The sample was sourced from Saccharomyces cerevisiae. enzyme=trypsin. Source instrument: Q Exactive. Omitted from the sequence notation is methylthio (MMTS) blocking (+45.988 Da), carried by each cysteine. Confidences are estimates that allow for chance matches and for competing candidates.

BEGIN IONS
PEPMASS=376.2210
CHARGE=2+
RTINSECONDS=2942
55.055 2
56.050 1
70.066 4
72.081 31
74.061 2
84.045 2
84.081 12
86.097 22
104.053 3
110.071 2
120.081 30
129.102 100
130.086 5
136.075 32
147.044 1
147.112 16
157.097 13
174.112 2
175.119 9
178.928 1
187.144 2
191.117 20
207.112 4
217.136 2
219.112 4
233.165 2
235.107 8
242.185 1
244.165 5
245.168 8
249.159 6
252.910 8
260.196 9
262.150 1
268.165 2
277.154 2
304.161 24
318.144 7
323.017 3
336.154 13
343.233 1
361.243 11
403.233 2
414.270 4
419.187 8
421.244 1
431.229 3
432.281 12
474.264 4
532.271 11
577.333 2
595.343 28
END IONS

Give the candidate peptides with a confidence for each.
  GVYATLK (near certain, 99%)

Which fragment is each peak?
72.08 [V immonium]; 74.06 [T immonium]; 84.08 [K-NH3 immonium]; 86.10 [L/I immonium]; 129.10 [a2]; 130.09 [y1-NH3]; 136.08 [Y immonium]; 147.11 [y1]; 157.10 [b2]; 207.11 [int. YA-CO]; 235.11 [int. YA]; 242.19 [y2-H2O]; 260.20 [y2]; 318.14 [int. YAT-H2O]; 336.15 [int. YAT]; 343.23 [y3-H2O]; 361.24 [y3]; 414.27 [y4-H2O]; 432.28 [y4]; 577.33 [y5-H2O]; 595.34 [y5]

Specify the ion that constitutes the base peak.
Peak at m/z 129.102, assigned a2: the first 2 residues (GV), charge 1+, minus CO.

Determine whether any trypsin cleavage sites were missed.
No missed cleavages.